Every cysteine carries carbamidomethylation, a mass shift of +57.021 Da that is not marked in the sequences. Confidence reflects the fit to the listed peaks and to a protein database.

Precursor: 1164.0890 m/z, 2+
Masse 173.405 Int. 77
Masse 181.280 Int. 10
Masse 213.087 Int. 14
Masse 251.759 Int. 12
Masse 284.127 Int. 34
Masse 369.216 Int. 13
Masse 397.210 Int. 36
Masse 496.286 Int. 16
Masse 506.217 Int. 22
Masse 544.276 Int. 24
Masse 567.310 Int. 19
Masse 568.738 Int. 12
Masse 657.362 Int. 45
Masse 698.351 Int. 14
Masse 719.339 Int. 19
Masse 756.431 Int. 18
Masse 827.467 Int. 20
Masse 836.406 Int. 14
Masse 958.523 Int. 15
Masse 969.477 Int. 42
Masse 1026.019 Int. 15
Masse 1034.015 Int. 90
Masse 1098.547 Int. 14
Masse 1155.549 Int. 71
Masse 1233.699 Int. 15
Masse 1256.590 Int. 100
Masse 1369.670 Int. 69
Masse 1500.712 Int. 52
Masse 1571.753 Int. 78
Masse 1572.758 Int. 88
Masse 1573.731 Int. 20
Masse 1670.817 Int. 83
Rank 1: FLPDAIVAMLTGEHINVSEDR (confidence 99%)
Precursor mass error: +0.3 ppm | Explained intensity: 79% | Protein match: Glucose-6-phosphate isomerase (pgi, A0A0D8FXW8) | Position in protein: 77-97 | Species: Ferrimicrobium acidiphilum | Precursor neutral mass: 2326.163 Da
Annotation:
Masse 173.405 Int. 77 unknown
Masse 181.280 Int. 10 unknown
Masse 213.087 Int. 14 int. PD
Masse 251.759 Int. 12 unknown
Masse 284.127 Int. 34 int. PDA
Masse 369.216 Int. 13 unknown
Masse 397.210 Int. 36 int. LPDA
Masse 496.286 Int. 16 unknown
Masse 506.217 Int. 22 y4
Masse 544.276 Int. 24 b5
Masse 567.310 Int. 19 unknown
Masse 568.738 Int. 12 unknown
Masse 657.362 Int. 45 b6
Masse 698.351 Int. 14 unknown
Masse 719.339 Int. 19 y6
Masse 756.431 Int. 18 b7
Masse 827.467 Int. 20 b8
Masse 836.406 Int. 14 unknown
Masse 958.523 Int. 15 b9
Masse 969.477 Int. 42 y8
Masse 1026.019 Int. 15 unknown
Masse 1034.015 Int. 90 y19++
Masse 1098.547 Int. 14 unknown
Masse 1155.549 Int. 71 y10
Masse 1233.699 Int. 15 unknown
Masse 1256.590 Int. 100 y11
Masse 1369.670 Int. 69 y12
Masse 1500.712 Int. 52 y13
Masse 1571.753 Int. 78 y14
Masse 1572.758 Int. 88 y14 iso1
Masse 1573.731 Int. 20 unknown
Masse 1670.817 Int. 83 y15

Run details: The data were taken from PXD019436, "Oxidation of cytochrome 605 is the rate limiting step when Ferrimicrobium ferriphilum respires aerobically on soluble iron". The material is from Ferrimicrobium acidiphilum DSM 19497. The peptides result from digestion with trypsin. Acquired on Orbitrap Fusion with HCD.